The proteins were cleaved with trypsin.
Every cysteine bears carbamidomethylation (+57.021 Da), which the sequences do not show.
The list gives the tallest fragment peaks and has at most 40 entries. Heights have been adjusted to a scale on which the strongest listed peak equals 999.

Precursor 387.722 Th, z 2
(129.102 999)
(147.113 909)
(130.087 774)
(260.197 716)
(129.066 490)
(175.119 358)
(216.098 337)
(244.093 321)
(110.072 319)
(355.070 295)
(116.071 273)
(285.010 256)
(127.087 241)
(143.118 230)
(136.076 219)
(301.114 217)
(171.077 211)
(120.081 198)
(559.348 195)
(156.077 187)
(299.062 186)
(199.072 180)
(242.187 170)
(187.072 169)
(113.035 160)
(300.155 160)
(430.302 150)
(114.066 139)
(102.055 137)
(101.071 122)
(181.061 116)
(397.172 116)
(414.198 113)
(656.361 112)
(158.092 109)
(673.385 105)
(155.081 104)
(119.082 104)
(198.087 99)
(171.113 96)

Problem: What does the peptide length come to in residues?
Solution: 7 residues.

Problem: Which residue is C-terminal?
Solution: Lysine (K)

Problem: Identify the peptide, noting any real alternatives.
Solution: TNEGILK
ID confidence: high

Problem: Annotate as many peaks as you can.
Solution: 102.055 [E immonium] | 129.102 [y1-H2O] | 130.087 [y1-NH3] | 147.113 [y1] | 198.087 [b2-H2O] | 199.072 [b2-NH3] | 216.098 [b2] | 242.187 [y2-H2O] | 260.197 [y2] | 300.155 [int EGI] | 301.114 [int NEG] | 414.198 [int NEGI] | 430.302 [y4] | 559.348 [y5] | 656.361 [y6-NH3] | 673.385 [y6]